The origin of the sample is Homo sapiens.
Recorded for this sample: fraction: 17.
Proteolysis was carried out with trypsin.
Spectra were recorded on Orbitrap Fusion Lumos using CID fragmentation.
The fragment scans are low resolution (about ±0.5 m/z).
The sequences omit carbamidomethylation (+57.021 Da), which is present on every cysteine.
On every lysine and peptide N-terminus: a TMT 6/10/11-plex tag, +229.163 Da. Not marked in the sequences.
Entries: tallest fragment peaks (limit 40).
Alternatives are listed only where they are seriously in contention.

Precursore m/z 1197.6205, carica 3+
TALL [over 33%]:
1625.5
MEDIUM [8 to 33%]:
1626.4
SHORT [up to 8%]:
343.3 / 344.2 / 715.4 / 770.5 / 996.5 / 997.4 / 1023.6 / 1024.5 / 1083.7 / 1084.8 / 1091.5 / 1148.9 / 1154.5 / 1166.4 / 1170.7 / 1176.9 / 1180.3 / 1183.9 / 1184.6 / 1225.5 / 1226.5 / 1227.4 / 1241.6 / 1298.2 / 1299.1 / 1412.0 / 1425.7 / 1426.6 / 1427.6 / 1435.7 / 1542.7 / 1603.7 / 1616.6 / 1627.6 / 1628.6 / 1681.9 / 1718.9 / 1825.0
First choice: GTGGGPGGPEGGDAEGPITALTFLYLPRPPADPAR - 0.60 / something unlisted - 0.40
Neutral mass: 3589.840 Da
Assignments: [(343.3, "y3"), (770.5, "b8"), (996.5, "b10"), (997.4, "b10 isotope"), (1083.7, "y20^2+"), (1183.9, "y22^2+"), (1225.5, "b13"), (1226.5, "b13 isotope"), (1298.2, "y25^2+"), (1425.7, "b15")]